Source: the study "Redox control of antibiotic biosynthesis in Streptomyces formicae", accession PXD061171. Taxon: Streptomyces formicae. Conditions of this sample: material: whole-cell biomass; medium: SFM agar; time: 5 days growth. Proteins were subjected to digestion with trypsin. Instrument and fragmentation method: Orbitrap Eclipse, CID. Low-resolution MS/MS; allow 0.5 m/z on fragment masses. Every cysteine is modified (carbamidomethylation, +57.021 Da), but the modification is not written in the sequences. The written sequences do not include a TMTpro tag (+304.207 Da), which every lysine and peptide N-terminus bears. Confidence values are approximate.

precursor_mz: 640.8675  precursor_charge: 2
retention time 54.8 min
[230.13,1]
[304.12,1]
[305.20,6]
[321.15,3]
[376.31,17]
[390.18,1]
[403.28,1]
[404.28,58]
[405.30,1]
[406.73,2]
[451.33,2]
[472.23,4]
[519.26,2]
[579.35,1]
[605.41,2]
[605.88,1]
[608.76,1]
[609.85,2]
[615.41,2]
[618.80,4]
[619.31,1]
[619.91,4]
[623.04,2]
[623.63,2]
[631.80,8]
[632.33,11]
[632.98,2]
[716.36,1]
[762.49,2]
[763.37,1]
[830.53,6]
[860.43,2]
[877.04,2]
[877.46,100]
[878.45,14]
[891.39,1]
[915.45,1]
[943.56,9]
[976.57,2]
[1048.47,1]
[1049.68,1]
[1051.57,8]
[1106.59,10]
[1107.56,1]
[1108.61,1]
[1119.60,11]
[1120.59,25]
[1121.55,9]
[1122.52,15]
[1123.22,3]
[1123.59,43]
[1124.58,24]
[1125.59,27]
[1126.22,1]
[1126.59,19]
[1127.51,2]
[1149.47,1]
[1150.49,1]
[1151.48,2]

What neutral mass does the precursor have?
From (m/z − 1.00728) × 2 we get 1279.720 Da.

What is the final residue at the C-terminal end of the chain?
The residue is arginine (R).

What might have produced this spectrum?
#1 VPNTNIYR (0.99)

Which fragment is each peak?
877.46 y7; 404.28 b1; 376.31 a1; 878.45 y7 isotope; 1106.59 b7; 943.56 b6; 631.80 prec-H2O++; 830.53 b5; 321.15 y2-NH3; 1107.56 b7 isotope; 405.30 b1 isotope

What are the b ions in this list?
b1, b5, b6 and b7.

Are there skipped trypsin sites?
Count: 0.